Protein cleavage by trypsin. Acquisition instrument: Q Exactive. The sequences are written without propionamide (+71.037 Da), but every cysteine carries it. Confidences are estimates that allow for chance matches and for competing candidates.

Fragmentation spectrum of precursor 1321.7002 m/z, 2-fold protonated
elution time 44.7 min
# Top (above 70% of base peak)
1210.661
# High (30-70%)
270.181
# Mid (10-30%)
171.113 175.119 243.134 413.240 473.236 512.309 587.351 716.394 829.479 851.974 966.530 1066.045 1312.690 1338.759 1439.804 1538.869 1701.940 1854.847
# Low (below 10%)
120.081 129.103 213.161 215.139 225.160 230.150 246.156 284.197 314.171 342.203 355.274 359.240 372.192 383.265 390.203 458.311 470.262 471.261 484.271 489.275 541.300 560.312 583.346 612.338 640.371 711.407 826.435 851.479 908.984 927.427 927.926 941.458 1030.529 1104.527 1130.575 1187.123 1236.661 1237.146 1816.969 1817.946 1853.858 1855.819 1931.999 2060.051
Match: VAVLEAGADDYVTKPFHLEEVIAR
Confidence: 99%
Elemental formula: C120H188N30O37; Theoretical neutral mass: 2641.3752 Da; Matched intensity: 79%; Bonds covered: 21 of 23; Measured neutral mass: 2641.386 Da
Fragment assignments:
175.119 y1
246.156 y2
359.240 y3
458.311 y4
587.351 y5
716.394 y6
829.479 y7
966.530 y8
1210.661 y10
1338.759 y11
1439.804 y12
1538.869 y13
1701.940 y14
851.479 y14^2
1816.969 y15
908.984 y15^2
1931.999 y16
2060.051 y18
1030.529 y18^2
1066.045 y19^2
1130.575 y20^2
1187.123 y21^2
1236.661 y22^2
171.113 b2
270.181 b3
383.265 b4
512.309 b5
583.346 b6
640.371 b7
711.407 b8
826.435 b9
941.458 b10
1104.527 b11
355.274 a4
1312.690 parent-H2O^2
213.161 int VL
230.150 int TK
284.197 int AVL
314.171 int LEA
342.203 int VLE
413.240 int AVLE
120.081 imm(F)
851.974 y14^2+i
Probably co-isolated: ELFVALNPGFEQQWNQQHPNDK, 2+, precursor 1320.14. Ions: b2 243.134, b3 390.203, y4 473.236, b4 489.275, b5 560.312